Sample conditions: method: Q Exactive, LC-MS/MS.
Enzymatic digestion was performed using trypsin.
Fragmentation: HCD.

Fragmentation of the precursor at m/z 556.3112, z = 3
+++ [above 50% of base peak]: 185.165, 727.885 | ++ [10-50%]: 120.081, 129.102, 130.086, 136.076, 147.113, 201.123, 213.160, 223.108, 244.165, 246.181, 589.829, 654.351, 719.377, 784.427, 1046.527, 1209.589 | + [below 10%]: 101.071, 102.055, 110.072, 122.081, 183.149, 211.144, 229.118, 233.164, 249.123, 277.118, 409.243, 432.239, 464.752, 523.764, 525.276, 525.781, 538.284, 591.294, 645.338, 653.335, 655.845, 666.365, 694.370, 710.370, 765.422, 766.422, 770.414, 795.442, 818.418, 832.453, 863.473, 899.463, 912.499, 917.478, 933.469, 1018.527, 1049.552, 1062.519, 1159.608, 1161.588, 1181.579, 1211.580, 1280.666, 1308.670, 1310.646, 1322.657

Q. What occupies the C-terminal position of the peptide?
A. K, that is, lysine.

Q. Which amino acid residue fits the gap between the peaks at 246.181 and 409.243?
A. The step is 163.062; tyrosine (Y) has residue mass 163.063 and matches it.

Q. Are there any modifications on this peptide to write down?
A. No, none.

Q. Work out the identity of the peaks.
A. 147.113 y1 +K; 246.181 y2 +V; 409.243 y3 +Y; 538.284 y4 +E; 694.370 y6 +GV; 589.829 y11^2+; 654.351 y12^2+ +E; 727.885 y13^2+ +F; 784.427 y14^2+ +L; 213.160 b2 +VL; 129.102 y1-H2O; 130.086 y1-NH3; 719.377 y13-NH3^2+; 185.165 a2; 201.123 internal VE-CO; 229.118 internal VE; 249.123 internal FE-CO; 277.118 internal FE; 102.055 immonium E; 120.081 immonium F; 136.076 immonium Y

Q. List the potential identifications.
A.
* VLFEGTRAVGVEYVK 99%

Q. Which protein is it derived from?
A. Choline dehydrogenase, mitochondrial (CHDH, Q8NE62), residues 265 to 279.

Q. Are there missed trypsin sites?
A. 1, C-terminal to R7.

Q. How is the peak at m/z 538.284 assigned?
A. m/z 538.284 represents y4, namely the last 4 residues (EYVK), charge 1+.